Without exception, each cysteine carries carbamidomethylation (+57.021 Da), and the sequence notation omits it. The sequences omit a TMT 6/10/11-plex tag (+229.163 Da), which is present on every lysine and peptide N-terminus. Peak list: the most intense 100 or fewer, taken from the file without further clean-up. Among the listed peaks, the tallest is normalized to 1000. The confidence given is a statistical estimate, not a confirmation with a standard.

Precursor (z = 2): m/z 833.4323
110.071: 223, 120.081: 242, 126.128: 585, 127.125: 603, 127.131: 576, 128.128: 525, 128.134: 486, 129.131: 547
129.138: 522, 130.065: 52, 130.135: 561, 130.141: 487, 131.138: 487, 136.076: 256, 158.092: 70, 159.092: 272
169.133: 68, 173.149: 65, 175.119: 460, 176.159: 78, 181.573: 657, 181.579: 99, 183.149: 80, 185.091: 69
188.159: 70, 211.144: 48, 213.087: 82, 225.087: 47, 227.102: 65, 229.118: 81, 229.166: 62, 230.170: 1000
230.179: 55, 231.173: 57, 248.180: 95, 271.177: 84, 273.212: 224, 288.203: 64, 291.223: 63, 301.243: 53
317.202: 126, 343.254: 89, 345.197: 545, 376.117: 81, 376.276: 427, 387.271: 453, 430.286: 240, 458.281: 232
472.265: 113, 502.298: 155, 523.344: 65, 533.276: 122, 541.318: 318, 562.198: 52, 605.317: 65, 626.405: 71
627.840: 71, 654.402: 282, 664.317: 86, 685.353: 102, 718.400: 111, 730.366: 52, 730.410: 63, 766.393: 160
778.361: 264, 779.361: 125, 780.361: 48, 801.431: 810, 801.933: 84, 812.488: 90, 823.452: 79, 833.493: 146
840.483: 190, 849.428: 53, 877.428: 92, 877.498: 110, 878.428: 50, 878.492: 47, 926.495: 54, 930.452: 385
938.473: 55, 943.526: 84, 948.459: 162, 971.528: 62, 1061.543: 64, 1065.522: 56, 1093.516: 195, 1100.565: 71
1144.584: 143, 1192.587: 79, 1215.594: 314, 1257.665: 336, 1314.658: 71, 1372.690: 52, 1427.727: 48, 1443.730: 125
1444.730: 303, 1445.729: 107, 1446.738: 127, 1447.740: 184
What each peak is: reporter ion = 126.128, reporter ion = 127.125, reporter ion = 127.131, reporter ion = 128.128, reporter ion = 128.134, reporter ion = 129.131, reporter ion = 129.138, reporter ion = 130.135, reporter ion = 130.141, reporter ion = 131.138, y1-NH3 = 158.092, immonium W = 159.092, y1 = 175.119, whole tag = 230.170, whole tag isotope = 231.173, y2-NH3 = 271.177, y2 = 288.203, a1 = 317.202, b1 = 345.197, internal MED = 376.117, y3 = 387.271, a2 = 430.286, b2 = 458.281, y4 = 502.298, b3-CH4SO = 541.318, internal WMED = 562.198, b3 = 605.317, b4-CH4SO = 654.402, b4 = 718.400, prec-CH4SO²⁺ = 801.431, prec-CH4SO²⁺ isotope = 801.933, b5-CH4SO = 840.483, y7-H2O = 930.452, y7 = 948.459, b6-CH4SO = 971.528, y8 = 1061.543, b7-CH4SO = 1100.565, y9-CH4SO = 1144.584, b8-CH4SO = 1215.594, y10-CH4SO = 1257.665, b9-CH4SO = 1314.658
Ranked matches:
1. DLM[Oxidation]LWMEDVIR (99%)
Elemental formula: C71[13C]4H121N16[15N]O21S2
Calculated monoisotopic mass: 1664.8469 Da
Share of listed intensity explained: 65%
Bonds covered: 8 of 10
Source protein: Spectrin beta chain, non-erythrocytic 1 (Sptbn1, Q62261)
Protein positions: 1922-1932
Organism: Mus musculus

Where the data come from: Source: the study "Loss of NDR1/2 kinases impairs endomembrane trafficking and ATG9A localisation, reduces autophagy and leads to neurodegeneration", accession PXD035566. The sample originates from Mus musculus. The sample: strain: C57BL/6J background; material: hippocampus; time: postnatal day 20; extract: total proteome (phospho-enrichment flow-through), high-pH reversed-phase fraction; tmt mix: 5 control and 5 Ndr1/2 double knockout hippocampi; fraction: high-pH fraction 4. Protease for the digest: trypsin. Which instrument and fragmentation? Orbitrap Eclipse and HCD.